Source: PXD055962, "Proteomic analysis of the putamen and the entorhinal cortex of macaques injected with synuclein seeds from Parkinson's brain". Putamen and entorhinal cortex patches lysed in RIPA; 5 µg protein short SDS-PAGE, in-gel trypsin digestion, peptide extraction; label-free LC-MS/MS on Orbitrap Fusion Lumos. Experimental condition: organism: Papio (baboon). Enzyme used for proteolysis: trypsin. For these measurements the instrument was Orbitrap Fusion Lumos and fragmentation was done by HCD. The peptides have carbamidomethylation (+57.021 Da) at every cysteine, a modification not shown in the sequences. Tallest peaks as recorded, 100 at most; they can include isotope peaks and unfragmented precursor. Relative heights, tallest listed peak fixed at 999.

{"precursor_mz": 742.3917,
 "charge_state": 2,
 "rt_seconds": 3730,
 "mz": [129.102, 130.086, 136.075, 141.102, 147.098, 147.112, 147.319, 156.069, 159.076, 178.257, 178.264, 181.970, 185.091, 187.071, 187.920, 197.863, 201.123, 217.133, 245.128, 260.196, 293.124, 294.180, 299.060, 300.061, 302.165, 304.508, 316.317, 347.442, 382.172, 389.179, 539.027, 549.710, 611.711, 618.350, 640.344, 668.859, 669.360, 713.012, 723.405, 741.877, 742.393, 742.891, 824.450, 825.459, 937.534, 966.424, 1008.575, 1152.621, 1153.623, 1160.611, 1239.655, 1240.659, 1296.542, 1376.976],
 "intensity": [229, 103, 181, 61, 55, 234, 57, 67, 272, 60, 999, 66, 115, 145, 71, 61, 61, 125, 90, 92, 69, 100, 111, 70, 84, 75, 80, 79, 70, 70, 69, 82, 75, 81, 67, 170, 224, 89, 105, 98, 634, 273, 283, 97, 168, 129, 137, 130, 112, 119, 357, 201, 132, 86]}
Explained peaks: {"147.112": "y1", "260.196": "y2", "723.405": "y7", "824.450": "y8", "937.534": "y9", "1008.575": "y10", "1152.621": "y12", "1239.655": "y13", "668.859": "y14²⁺", "245.128": "b2", "389.179": "b4", "129.102": "y1-H2O", "130.086": "y1-NH3", "217.133": "a2", "742.393": "p²⁺", "669.360": "y14²⁺ M+1", "742.891": "p²⁺ M+1", "825.459": "y8 M+1", "1153.623": "y12 M+1", "1240.659": "y13 M+1"}
Rank 1: FPSGSALTGTFSALK
Confidence in the match: secure, 99%
Calculated monoisotopic mass: 1482.7718 Da; Share of listed intensity explained: 49%; Bond coverage: 10 of 14; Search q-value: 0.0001; Measured neutral mass: 1482.769 Da